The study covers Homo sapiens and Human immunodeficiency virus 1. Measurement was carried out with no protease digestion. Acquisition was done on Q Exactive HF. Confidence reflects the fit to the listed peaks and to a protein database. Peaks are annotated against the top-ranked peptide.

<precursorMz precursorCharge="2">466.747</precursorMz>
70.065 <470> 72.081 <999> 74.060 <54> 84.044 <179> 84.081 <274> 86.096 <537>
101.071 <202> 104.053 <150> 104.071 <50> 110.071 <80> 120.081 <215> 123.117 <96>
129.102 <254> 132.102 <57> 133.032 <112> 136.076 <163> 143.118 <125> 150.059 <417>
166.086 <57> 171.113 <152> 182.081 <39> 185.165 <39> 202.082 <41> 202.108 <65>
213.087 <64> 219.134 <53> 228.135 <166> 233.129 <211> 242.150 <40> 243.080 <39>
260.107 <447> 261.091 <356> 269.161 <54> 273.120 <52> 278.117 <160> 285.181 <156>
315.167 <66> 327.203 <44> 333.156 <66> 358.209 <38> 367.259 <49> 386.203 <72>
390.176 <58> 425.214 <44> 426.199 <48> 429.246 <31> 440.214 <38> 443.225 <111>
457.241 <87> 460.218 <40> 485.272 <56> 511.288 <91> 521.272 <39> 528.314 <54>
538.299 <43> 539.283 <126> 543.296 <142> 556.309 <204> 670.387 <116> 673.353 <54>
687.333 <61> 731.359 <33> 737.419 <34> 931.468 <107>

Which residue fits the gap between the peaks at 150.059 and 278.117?
Delta = 128.058; match: glutamine (Q) (residue mass 128.059).

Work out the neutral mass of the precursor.
That works out to 931.479 Da: (m/z − 1.00728) × 2.

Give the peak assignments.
{"y1 +M": 150.059, "y2 +Q": 278.117, "b2 +VA": 171.113, "b3 +A": 242.150, "b5 +SN": 443.225, "b6 +I": 556.309, "y2-H2O": 260.107, "y2-NH3": 261.091, "b5-H2O": 425.214, "b5-NH3": 426.199, "b6-H2O": 538.299, "b6-NH3": 539.283, "a2": 143.118, "a6": 528.314, "internal SN": 202.082, "internal NI": 228.135, "internal ASN": 273.120, "internal SNI": 315.167, "internal NIV": 327.203, "internal ASNI": 386.203, "imm. V": 72.081, "imm. Q-NH3": 84.044, "imm. L/I": 86.096, "imm. Q": 101.071, "imm. M": 104.053}

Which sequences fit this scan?
1. VAASNIVQM [very high]

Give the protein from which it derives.
Proteasome subunit beta type-2 (PSMB2, P49721, Homo sapiens), residues 20 to 28.

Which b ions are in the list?
b2, b3, b5 and b6.